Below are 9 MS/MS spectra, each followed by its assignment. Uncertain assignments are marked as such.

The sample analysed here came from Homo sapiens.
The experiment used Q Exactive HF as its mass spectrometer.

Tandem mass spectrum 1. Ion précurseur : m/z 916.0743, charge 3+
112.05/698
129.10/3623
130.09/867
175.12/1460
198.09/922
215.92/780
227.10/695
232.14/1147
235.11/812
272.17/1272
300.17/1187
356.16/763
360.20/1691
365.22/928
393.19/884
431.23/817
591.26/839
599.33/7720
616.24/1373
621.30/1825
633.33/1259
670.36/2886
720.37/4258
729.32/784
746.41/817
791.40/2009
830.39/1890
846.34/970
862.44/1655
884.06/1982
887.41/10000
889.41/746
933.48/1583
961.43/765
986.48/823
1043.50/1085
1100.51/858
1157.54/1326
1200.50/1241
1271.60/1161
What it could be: no confident match

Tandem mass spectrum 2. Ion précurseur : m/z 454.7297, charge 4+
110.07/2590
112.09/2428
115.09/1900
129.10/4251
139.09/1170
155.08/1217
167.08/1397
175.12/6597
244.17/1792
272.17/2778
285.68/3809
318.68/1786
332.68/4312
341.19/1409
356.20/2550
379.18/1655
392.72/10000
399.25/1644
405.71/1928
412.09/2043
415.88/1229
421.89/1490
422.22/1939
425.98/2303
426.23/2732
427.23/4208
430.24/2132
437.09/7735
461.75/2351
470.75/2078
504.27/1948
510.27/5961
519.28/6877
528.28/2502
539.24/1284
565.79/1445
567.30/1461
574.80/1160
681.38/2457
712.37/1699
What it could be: unidentified

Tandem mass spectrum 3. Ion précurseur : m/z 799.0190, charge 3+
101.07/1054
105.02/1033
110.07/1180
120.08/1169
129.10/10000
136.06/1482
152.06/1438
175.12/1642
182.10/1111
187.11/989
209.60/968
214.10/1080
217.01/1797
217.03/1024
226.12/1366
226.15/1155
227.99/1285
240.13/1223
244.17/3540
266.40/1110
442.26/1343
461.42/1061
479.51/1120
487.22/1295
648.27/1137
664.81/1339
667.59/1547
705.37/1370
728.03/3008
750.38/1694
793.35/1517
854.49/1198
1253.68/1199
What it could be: unidentified

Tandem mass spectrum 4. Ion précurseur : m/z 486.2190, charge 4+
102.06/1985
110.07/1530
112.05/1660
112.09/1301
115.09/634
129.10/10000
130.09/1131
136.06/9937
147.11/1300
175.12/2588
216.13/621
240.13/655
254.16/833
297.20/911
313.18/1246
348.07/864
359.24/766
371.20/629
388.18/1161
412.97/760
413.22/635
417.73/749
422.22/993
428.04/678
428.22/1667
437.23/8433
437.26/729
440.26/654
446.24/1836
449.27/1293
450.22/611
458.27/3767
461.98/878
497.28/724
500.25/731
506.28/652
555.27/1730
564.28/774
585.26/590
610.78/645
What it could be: not identified

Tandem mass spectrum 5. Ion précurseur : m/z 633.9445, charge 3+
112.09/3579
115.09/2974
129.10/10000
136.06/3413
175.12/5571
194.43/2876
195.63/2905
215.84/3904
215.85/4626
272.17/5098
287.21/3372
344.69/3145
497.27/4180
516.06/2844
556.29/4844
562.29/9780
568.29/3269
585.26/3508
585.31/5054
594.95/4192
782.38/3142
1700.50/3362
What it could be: not identified

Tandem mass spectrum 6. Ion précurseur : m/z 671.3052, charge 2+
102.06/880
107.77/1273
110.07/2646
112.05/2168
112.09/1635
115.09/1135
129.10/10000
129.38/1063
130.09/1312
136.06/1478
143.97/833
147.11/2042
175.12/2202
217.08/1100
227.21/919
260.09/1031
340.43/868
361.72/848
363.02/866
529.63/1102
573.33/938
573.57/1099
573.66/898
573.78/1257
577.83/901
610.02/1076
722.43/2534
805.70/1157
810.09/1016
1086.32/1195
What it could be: unidentified

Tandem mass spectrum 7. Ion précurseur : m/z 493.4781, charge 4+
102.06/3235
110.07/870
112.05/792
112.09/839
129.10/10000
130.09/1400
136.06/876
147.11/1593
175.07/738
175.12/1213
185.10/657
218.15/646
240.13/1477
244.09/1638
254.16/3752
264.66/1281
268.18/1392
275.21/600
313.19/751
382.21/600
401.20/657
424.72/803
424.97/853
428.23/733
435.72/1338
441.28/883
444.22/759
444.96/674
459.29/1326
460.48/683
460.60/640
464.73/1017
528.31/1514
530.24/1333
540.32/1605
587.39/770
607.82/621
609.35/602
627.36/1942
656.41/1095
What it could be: none found

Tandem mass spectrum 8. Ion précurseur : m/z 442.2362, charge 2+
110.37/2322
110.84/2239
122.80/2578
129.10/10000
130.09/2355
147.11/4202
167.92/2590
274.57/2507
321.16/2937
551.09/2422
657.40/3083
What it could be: not identified

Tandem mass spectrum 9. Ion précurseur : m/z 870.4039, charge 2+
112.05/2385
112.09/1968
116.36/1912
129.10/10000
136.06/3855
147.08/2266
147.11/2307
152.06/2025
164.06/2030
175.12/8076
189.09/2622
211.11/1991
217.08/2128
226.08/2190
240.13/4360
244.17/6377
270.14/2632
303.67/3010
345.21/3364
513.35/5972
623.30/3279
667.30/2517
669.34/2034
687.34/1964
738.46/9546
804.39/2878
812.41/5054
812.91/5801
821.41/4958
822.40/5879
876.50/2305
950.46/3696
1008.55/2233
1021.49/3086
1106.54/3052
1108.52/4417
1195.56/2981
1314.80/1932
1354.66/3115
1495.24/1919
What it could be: not identified